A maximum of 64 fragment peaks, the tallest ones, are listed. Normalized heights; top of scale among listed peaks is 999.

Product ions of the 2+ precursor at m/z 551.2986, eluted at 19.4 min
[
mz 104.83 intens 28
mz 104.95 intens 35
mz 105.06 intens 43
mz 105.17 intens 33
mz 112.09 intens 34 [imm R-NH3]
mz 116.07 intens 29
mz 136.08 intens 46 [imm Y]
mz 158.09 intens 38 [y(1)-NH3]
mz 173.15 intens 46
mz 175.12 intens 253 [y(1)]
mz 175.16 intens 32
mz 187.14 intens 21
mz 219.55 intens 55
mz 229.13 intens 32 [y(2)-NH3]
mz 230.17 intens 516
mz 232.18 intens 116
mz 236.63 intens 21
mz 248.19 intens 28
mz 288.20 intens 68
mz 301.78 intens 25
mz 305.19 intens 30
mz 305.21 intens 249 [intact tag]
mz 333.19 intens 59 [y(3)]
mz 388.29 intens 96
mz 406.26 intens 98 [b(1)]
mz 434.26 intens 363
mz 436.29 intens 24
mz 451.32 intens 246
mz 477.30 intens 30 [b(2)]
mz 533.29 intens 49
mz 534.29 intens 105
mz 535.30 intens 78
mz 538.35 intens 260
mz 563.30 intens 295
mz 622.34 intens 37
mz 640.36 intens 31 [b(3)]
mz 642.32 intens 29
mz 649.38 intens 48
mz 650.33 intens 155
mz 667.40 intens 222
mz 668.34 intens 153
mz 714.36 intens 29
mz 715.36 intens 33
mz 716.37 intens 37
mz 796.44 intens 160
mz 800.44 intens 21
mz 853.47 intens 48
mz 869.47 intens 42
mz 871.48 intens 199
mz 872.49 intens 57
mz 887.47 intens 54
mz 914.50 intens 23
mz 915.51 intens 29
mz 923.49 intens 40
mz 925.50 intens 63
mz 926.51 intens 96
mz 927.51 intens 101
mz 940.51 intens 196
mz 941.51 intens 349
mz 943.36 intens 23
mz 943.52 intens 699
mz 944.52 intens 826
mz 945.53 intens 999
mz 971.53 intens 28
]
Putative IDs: {"[TMTpro]-TAYESAR": 0.90}
Modifications: a TMTpro tag on the N-terminus
Calculated mass: 1100.5787 Da
Explained intensity: 10%
Cleavages seen: 5 of 6

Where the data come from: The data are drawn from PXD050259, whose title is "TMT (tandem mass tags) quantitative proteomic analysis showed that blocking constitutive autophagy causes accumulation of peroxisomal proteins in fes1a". Sample origin: Arabidopsis thaliana. Experimental condition: material: seedlings; medium: MS solid medium. The proteins were cleaved with trypsin. The instrument in this experiment was Q Exactive HF; ions were fragmented by HCD.